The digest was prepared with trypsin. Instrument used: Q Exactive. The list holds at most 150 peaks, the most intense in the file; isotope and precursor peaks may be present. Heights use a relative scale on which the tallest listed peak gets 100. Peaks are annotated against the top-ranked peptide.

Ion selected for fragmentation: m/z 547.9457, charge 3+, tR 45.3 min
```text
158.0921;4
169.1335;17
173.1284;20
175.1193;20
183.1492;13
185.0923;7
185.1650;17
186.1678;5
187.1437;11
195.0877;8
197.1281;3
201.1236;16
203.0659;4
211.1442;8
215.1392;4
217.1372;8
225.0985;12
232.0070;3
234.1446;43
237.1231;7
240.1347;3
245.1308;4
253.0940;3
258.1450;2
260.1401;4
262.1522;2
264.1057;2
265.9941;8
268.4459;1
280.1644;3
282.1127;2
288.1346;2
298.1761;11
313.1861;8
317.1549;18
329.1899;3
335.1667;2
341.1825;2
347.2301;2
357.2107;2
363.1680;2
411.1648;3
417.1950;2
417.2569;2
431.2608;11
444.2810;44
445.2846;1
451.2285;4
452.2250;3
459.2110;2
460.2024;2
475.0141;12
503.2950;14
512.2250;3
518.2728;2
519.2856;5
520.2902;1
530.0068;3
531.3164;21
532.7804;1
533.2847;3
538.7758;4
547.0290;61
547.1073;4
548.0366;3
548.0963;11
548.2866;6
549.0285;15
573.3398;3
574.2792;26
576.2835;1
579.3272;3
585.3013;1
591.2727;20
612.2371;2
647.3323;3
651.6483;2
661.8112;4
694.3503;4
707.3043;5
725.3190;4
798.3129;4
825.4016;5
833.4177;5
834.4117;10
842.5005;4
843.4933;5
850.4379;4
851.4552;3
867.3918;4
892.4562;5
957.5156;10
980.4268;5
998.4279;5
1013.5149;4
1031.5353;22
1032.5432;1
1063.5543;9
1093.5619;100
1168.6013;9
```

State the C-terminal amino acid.
That is lysine (K).

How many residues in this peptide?
Residues: 15.

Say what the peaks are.
234.1446 y2, 347.2301 y3, 444.2810 y4, 531.3164 y5, 1031.5353 y10, 1168.6013 y11, 201.1236 b2, 998.4279 b9, 1013.5149 y10-H2O, 576.2835 y11-NH3++, 980.4268 b9-H2O, 591.2727 b11-NH3++, 173.1284 a2, 280.1644 internal-LSP-H2O, 298.1761 internal-LSP, 411.1648 internal-HGTD, 512.2250 internal-TWSH, 445.2846 y4 isotope, 1032.5432 y10 isotope

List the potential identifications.
1. VTWSHGTDNLSPISK, firm, 99%

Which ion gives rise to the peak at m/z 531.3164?
The peak at m/z 531.3164 is the ion y5, which here means the last 5 residues (SPISK), charge 1+.

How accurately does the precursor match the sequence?
The theoretical m/z is 547.9459, which gives an error of -0.3 ppm.

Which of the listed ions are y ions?
y2, y3, y4, y5, y10 and y11.

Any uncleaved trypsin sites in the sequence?
No missed cleavages.